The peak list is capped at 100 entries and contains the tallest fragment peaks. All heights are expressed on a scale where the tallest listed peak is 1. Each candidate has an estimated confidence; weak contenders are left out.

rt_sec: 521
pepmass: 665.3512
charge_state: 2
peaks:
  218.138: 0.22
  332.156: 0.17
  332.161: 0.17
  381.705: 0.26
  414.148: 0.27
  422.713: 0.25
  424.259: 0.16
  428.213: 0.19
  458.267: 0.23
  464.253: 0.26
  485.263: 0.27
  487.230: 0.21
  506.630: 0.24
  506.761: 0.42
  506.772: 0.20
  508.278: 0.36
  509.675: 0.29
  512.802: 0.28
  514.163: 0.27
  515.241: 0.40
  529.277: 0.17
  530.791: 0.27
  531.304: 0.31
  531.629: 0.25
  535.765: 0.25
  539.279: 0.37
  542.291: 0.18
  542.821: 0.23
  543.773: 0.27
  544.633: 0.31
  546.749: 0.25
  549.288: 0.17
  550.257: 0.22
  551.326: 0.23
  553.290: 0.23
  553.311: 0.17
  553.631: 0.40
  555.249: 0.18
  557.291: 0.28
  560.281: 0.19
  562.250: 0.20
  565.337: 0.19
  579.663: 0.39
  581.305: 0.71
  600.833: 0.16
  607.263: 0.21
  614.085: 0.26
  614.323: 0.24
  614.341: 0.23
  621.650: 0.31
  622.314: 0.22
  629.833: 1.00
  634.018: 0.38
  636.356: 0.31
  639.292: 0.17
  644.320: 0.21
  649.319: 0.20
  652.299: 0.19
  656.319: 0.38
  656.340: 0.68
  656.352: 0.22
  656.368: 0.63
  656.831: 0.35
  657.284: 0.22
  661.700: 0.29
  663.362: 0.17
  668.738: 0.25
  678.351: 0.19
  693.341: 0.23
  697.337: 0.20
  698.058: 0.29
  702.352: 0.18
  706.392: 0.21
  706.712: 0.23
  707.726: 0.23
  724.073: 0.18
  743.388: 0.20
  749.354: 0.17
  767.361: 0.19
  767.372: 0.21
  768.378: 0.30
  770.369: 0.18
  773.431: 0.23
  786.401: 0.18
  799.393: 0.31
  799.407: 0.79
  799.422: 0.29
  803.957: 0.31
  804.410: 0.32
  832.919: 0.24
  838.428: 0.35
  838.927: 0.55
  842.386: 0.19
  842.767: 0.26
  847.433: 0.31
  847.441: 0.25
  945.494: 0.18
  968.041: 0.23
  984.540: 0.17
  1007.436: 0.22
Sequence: APFSKGQPRGGVE, probability 0.99
Modifications: none; Precursor error: +3.1 ppm; Explained intensity: 16%; Backbone bonds with an ion: 7 of 12; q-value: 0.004; Protein: Arginase-1 (Arg1, Q61176); Taxon: Mus musculus; Measured neutral mass: 1328.688 Da
Fragment annotation:
ion	m/z
y9(2+)	464.25
b9(2+)	485.26
b11(2+)	542.29
y11(2+)	581.31
y6	614.32
y12(2+)	629.83
prec-H2O(2+)	656.34
prec-NH3(2+)	656.83
y8	799.41

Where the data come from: Species sampled: Mus musculus. Sample conditions: material: liver; extract: endogenous peptide extract. The workflow contained no protease digestion step. Data acquired on timsTOF HT.